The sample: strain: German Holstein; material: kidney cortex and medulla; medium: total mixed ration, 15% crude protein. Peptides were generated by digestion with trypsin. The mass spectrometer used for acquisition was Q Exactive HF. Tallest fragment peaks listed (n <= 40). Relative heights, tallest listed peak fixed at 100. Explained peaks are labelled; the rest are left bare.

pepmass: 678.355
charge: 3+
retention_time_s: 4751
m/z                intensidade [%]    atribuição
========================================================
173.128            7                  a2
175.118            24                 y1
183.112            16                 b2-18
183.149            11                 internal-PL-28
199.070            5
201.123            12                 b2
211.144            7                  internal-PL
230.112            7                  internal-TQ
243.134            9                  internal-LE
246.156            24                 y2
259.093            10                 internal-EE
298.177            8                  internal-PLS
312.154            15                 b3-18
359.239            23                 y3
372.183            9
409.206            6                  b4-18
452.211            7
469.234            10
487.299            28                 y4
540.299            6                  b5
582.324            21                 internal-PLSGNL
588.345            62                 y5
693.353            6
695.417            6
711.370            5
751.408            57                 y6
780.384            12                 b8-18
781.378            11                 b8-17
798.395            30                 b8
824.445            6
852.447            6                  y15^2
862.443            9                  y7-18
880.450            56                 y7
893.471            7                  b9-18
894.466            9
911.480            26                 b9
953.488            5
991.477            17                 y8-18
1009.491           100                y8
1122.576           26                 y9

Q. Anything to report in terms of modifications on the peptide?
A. No, nothing to report.

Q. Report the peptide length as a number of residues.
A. Peptide length = 18 residues.

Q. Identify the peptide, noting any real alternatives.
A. LSEPLSGNLLEEYTQLAR
Confidence: very high

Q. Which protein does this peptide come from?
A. Deaminated glutathione amidase (NIT1, Q32LH4), residues 102 to 119.

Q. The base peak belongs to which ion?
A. The ion y8 gives the peak at m/z 1009.491; it corresponds to the last 8 residues (EEYTQLAR), charge 1+.